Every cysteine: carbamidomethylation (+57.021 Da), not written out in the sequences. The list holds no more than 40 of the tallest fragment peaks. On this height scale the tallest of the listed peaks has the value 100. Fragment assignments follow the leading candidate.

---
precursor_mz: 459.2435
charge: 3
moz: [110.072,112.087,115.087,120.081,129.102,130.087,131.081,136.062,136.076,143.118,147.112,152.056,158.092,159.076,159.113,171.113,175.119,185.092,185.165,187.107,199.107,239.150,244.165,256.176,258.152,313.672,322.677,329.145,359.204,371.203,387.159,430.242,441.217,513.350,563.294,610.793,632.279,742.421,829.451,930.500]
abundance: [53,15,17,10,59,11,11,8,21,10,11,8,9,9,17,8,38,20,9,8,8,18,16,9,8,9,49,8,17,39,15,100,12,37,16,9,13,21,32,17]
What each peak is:
y1-H2O 129.102
y4 513.350
y8 829.451
y7 742.421
y9 930.500
a2 159.113
y2 244.165
Imm-R-NH3 112.087
y1-NH3 130.087
y1 147.112
b2 187.107
Proposed peptide: VSGTTTSGGDIRPK
Estimated confidence: secure
PTMs: none | Chemical formula: C56H98N18O22 | Calculated mass: 1374.7103 Da | Matched intensity: 30% | Bonds covered: 7 of 13 | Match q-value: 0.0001 | Organism: Neurospora crassa | Observed mass: 1374.709 Da | Residues the ladder does not order: V1-S2, G3-T5, G8-D10, I11-R12

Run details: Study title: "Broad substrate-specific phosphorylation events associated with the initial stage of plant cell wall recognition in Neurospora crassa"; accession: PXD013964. Taxonomy: Neurospora crassa. Experimental condition: strain: FGSC 2489; genotype: wild type; medium: Vogel's salts, pre-grown on 2% sucrose; treatment: glucomannodextrins; dose: 2 mM; time: 2 minute. For digestion, trypsin was used. The instrument in this experiment was Q Exactive.